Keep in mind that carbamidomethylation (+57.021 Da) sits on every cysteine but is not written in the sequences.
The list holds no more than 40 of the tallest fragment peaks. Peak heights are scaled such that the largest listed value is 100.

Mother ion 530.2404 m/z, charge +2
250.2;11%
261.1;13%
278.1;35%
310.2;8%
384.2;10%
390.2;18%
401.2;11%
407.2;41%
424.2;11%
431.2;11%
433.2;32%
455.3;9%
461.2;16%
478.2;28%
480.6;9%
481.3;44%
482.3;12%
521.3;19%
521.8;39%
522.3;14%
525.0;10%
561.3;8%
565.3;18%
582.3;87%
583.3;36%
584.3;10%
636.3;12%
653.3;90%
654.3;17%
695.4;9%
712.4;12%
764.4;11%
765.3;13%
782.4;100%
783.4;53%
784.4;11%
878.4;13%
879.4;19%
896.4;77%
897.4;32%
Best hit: YNEATGNKY
Probability: 99%
PTMs: none
Elemental formula: C46H66N12O17
Precursor error: -0.6 ppm
Backbone bonds with an ion: 8 of 8
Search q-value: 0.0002
Source protein: Tubulin beta-2B chain (TUBB2B, Q9BVA1)
Protein positions: 51-59
Protein's organism: Homo sapiens
Identified fragments:
250.2;11% a2
261.1;13% b2-NH3
278.1;35% b2
310.2;8% y2
384.2;10% none
390.2;18% b3-NH3
401.2;11% none
407.2;41% b3
424.2;11% y3
431.2;11% none
433.2;32% none
455.3;9% none
461.2;16% b4-NH3
478.2;28% b4
480.6;9% none
481.3;44% y4
482.3;12% y4 13C
521.3;19% precursor-H2O^2+
521.8;39% none
522.3;14% none
525.0;10% none
561.3;8% b5-H2O
565.3;18% y5-NH3
582.3;87% y5
583.3;36% y5 13C
584.3;10% none
636.3;12% b6
653.3;90% y6
654.3;17% y6 13C
695.4;9% none
712.4;12% none
764.4;11% y7-H2O
765.3;13% y7-NH3
782.4;100% y7
783.4;53% y7 13C
784.4;11% none
878.4;13% b8
879.4;19% y8-NH3
896.4;77% y8
897.4;32% y8 13C

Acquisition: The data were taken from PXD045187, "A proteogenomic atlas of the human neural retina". Species: Homo sapiens. The peptides result from digestion with chymotrypsin. The instrument was timsTOF Pro 2. MS2 resolution: low (0.5 m/z tolerance).